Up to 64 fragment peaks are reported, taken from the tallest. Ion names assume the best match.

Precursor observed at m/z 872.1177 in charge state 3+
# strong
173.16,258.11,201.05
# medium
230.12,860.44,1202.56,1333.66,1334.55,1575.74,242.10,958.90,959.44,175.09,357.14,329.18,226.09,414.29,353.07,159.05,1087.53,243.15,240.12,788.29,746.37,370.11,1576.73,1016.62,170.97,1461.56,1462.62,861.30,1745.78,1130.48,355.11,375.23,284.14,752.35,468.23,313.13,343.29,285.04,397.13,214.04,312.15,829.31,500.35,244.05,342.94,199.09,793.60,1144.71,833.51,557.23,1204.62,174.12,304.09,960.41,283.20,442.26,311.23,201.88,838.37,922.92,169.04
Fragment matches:
ion	m/z
Imm-W	159.05
a2	173.16
y1	175.09
b2	201.05
a3	230.12
b3-18	240.12
b3	258.11
y2	304.09
a4	329.18
b4	357.14
y3-18	414.29
y5	746.37
b8-18	752.35
y12^2	788.29
y13^2	838.37
y6	860.44
y6+i	861.30
y15^2	922.92
y16^2	958.90
y7	959.44
y7+i	960.41
y8	1087.53
y9	1202.56
y10	1333.66
y10+i	1334.55
y11	1461.56
y11+i	1462.62
y12	1575.74
y12+i	1576.73
y14	1745.78
Putative peptide: SLGVTQLAVAVNKMDQVNWQQER (prob. 99%)
Modifications: none
Formula: C112H184N34O36S
Monoisotopic mass: 2613.3333 Da
Mass error: -0.8 ppm
Intensity explained: 63%
Protein match: HBS1-like protein (HBS1L, Q9Y450)
Species: Homo sapiens
Residues the ladder does not order: S1-L2, T5-L7, W19-Q21

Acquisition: Material from Homo sapiens was analysed. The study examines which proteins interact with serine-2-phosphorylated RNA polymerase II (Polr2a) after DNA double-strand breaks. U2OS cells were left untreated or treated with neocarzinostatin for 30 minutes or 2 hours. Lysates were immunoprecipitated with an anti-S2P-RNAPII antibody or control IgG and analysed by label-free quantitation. Recorded for this sample: strain: U2OS; material: cell lysate immunoprecipitate; treatment: neocarzinostatin; time: 2 h; antibody: control IgG; extract: immunoprecipitation, on-bead digestion. Proteins were proteolysed with trypsin. The instrument in this experiment was Orbitrap Fusion Lumos; ions were fragmented by HCD. Fragment masses are of low resolution, good to about 0.5 m/z.